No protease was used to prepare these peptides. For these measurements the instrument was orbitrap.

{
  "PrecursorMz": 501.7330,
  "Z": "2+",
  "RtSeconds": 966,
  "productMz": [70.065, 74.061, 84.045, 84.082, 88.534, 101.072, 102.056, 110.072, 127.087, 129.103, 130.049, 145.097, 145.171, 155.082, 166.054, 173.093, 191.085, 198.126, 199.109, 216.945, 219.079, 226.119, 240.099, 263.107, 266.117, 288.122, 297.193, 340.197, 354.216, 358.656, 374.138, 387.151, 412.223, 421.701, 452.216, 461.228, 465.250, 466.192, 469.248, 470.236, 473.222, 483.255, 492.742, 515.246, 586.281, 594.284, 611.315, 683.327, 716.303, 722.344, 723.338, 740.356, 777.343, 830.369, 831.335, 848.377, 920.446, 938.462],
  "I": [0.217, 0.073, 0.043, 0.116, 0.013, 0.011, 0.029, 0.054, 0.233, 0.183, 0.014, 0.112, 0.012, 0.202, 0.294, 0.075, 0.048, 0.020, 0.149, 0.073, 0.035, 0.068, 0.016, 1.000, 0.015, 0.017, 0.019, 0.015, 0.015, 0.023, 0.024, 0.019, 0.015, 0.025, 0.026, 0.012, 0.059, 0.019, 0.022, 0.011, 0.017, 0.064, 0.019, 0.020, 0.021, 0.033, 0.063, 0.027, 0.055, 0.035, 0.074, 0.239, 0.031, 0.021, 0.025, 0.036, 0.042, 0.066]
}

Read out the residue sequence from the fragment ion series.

The precursor's neutral mass is 1001.451 Da, given m/z 501.7330 and charge 2+.

From the C-terminus, the y series, with water plus one proton (19.018) as its origin:
y1 166.054: +147.036 = M(+15.99)
y2 263.107: +97.053 = P
y(n) 777.343: +514.236 = a gap that this step does not resolve
y(n) 848.377: +71.034 = A
From the last y ion to the intact peptide (MH+): 154.08 = a mass that would fit G + P

b ladder (N-terminus first), start = proton (1.007):
b2 155.082: +154.075 = a mass that would fit G + P
b3 226.119: +71.037 = A
b4 354.216: +128.097 = K
b5 483.255: +129.039 = E
b6 611.315: +128.060 = Q
b7 740.356: +129.041 = E
From the last b ion up to MH+ less water: 244.09 = a mass that would fit M(+15.99) + P

Result: (154.075 Da)AKEQEPM[+15.9949], incomplete where a mass is shown.

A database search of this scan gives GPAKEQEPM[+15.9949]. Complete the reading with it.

GP weighs 154.074, for the gap of 154.075.
The whole peptide comes to 1001.449 Da, against 1001.451 measured.

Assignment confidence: confident
Assignments:
  70.065 imm. P
  84.045 imm. E-18
  84.082 imm. K-17
  101.072 imm. Q
  102.056 imm. E
  127.087 a2
  155.082 b2
  166.054 y1
  198.126 a3
  199.109 y2-64
  226.119 b3
  263.107 y2
  297.193 int. PAK
  354.216 b4
  374.138 y3-18
  387.151 int. EQE
  465.250 b5-18
  473.222 y8^2
  483.255 b5
  515.246 int. KEQE
  594.284 b6-17
  611.315 b6
  722.344 b7-18
  723.338 b7-17
  740.356 b7
  777.343 y6
  830.369 y7-18
  848.377 y7